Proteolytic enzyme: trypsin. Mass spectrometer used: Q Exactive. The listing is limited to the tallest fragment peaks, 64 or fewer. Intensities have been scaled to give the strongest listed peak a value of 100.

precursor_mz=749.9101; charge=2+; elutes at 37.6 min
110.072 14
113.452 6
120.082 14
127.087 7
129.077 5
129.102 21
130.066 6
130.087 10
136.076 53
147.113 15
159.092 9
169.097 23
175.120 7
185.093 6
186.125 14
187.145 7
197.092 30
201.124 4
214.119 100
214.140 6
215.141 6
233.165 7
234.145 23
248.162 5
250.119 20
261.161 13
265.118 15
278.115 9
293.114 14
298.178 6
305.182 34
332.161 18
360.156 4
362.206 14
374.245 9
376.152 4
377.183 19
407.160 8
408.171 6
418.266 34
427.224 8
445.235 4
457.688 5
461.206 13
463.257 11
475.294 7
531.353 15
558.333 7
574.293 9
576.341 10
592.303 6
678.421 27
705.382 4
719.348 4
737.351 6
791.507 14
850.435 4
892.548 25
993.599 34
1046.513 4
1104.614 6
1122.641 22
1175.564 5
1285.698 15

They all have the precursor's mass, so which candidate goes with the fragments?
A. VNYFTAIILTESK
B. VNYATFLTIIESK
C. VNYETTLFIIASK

C, VNYETTLFIIASK.

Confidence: 99%
Assignments: immonium F = 120.082; y1-H2O = 129.102; y1-NH3 = 130.087; immonium Y = 136.076; y1 = 147.113; a2 = 186.125; int. TL-CO = 187.145; b2-NH3 = 197.092; b2 = 214.119; int. TL = 215.141; int. LF-CO = 233.165; y2 = 234.145; int. NY-CO = 250.119; int. LF = 261.161; int. YE-CO = 265.118; int. NY = 278.115; int. YE = 293.114; y3 = 305.182; b3-NH3 = 360.156; int. TLF = 362.206; int. LFI = 374.245; b3 = 377.183; int. NYE = 407.160; y4 = 418.266; int. TTLF = 463.257; int. TLFI = 475.294; y5 = 531.353; y6 = 678.421; y7 = 791.507; y8 = 892.548; y9 = 993.599; y10 = 1122.641; y11 = 1285.698